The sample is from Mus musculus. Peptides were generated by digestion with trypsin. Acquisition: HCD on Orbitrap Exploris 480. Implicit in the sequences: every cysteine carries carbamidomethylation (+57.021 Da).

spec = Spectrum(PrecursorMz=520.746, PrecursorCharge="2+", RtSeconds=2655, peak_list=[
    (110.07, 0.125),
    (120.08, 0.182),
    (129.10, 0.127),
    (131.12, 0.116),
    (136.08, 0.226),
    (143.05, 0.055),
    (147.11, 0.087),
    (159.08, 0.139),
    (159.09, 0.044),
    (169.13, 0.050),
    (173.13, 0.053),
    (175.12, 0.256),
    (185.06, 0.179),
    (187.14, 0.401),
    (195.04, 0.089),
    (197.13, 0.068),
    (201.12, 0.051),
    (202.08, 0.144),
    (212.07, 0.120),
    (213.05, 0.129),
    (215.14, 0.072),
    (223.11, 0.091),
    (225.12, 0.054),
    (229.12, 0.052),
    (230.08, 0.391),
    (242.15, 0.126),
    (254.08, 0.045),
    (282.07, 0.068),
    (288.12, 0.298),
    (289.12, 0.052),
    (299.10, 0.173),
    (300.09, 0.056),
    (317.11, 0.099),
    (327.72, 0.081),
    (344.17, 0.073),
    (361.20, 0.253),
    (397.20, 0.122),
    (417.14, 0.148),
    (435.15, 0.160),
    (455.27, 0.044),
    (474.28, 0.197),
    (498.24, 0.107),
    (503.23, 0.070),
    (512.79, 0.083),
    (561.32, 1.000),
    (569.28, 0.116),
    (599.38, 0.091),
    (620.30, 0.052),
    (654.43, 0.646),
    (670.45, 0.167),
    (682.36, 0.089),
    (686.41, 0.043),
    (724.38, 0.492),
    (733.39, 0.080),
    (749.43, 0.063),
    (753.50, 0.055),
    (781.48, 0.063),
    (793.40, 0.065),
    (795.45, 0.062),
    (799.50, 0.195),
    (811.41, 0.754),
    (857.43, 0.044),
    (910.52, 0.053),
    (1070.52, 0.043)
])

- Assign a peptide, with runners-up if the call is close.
  DNSYSLWR (99%)

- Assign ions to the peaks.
  m/z 136.08: immonium Y
m/z 159.09: immonium W
m/z 173.13: int. SL-CO
m/z 175.12: y1+
m/z 201.12: int. SL
m/z 202.08: a2+
m/z 212.07: b2-H2O+
m/z 213.05: b2-NH3+
m/z 230.08: b2+
m/z 289.12: a3+
m/z 299.10: b3-H2O+
m/z 300.09: b3-NH3+
m/z 317.11: b3+
m/z 344.17: y2-NH3+
m/z 361.20: y2+
m/z 397.20: y6-H2O++
m/z 474.28: y3+
m/z 561.32: y4+
m/z 724.38: y5+
m/z 793.40: y6-H2O+
m/z 811.41: y6+

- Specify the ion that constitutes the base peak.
  Identity of m/z 561.32: y4+ - the last 4 residues (SLWR), charge 1+.